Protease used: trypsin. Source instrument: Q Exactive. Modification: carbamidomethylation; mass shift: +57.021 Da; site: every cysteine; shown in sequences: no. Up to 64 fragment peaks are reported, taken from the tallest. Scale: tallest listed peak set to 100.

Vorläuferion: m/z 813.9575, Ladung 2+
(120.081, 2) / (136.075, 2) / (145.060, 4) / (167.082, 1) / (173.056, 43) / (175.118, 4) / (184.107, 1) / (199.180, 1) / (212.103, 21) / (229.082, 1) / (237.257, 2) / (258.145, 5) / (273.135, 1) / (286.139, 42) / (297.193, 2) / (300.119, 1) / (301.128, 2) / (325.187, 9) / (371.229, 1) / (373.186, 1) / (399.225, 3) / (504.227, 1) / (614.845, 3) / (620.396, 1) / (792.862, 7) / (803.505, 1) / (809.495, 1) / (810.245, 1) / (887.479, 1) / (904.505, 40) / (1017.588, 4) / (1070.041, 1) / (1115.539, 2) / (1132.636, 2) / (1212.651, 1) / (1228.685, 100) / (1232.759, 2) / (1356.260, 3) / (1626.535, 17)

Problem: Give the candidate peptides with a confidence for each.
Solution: (carb)-ELIPNIPFQMLLR
Match confidence: 90%

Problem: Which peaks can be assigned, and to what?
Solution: [(120.081, "imm F"), (145.060, "a1"), (173.056, "b1"), (175.118, "y1"), (184.107, "int(PN-CO)"), (212.103, "int(PN)"), (258.145, "a2"), (286.139, "b2"), (325.187, "int(IPN)"), (371.229, "a3"), (373.186, "int(PFQ)"), (399.225, "b3"), (504.227, "int(PFQM)"), (614.845, "y10^2+"), (887.479, "y7-NH3"), (904.505, "y7"), (1017.588, "y8"), (1228.685, "y10")]

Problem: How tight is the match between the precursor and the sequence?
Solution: Calc. m/z 813.9554, error +2.5 ppm.

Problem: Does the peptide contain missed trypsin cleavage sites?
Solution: Count: 0.